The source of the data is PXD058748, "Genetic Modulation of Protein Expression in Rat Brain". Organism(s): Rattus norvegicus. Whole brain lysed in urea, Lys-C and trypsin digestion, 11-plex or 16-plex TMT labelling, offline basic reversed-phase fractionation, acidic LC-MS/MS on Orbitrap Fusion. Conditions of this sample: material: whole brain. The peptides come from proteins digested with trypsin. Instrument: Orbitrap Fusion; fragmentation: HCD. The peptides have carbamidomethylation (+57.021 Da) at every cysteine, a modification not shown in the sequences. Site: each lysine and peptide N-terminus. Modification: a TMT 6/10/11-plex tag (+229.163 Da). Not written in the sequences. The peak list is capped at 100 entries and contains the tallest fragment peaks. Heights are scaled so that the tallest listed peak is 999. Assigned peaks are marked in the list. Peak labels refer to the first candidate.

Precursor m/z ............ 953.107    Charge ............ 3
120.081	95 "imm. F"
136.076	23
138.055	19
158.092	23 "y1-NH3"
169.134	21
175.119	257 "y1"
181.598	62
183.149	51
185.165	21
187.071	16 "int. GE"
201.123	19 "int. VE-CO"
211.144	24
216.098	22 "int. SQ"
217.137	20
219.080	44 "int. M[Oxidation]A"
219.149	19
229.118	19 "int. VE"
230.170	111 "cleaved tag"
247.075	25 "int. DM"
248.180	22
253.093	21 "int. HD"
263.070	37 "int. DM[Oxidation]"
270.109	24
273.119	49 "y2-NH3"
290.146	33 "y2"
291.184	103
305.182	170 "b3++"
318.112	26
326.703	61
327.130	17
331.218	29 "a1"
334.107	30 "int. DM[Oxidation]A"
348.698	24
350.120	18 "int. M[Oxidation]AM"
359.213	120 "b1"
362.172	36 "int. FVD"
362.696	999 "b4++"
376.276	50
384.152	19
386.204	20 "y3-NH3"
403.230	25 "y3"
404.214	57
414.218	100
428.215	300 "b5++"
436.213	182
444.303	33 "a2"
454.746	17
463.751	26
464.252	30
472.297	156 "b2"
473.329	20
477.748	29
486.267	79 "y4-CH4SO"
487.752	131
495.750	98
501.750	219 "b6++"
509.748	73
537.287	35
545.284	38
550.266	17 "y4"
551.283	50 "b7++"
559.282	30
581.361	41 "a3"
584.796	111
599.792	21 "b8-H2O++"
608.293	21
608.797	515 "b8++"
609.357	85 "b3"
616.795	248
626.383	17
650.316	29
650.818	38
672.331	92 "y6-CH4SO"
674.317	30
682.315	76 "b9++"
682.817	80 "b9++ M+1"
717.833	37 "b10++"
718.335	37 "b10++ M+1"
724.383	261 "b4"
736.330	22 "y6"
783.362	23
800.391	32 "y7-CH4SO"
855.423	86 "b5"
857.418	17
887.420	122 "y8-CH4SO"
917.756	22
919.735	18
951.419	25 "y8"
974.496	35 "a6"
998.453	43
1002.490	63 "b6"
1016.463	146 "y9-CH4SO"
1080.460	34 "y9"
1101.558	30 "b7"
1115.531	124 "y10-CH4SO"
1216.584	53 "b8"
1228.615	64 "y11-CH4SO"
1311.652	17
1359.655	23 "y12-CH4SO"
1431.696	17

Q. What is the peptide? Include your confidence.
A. ELHDMFVDM[Oxidation]AMLVESQGEM[Oxidation]IDR (probable) or ELHDMFVDMAM[Oxidation]LVESQGEM[Oxidation]IDR (outside chance)
Same sequence; the site is what is uncertain.

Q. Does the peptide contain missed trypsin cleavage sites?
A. Count: 0.

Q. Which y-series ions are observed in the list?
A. y1, y2, y3, y4, y6, y8 and y9.